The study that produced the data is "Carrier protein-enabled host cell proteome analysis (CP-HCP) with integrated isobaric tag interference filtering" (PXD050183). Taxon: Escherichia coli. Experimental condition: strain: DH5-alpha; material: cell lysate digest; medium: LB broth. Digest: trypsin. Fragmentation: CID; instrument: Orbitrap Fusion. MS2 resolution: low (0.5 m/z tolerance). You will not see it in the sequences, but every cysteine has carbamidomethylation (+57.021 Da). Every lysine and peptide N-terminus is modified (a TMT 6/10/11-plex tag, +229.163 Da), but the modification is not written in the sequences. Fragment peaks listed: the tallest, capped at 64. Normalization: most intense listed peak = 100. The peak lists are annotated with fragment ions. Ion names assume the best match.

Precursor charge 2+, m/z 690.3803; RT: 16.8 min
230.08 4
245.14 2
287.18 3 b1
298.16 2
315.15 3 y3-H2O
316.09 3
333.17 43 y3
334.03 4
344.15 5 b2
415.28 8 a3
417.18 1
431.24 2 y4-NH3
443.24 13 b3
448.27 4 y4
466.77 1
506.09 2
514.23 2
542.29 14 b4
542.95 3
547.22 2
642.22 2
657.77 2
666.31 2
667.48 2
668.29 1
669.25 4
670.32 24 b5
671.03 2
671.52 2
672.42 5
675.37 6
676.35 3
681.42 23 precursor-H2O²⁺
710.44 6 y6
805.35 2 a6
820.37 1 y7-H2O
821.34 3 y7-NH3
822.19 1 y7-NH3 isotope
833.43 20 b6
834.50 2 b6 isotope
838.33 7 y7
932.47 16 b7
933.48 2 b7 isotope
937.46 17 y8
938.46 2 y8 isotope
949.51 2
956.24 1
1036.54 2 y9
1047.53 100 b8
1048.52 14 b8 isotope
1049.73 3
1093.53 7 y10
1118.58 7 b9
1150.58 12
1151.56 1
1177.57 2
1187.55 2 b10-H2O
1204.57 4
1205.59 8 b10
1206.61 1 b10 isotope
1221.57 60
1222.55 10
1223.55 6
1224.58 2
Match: GGVVQYVDASR (prob. 0.99)
PTMs: only the fixed ones
Mass error: +3.8 ppm
Bond coverage: 10 of 10
Source protein: DNA-directed RNA polymerase subunit beta (rpoB, P0A8V4)
Residues: 721-731
Organism: Escherichia coli
Stretches of unproven order: none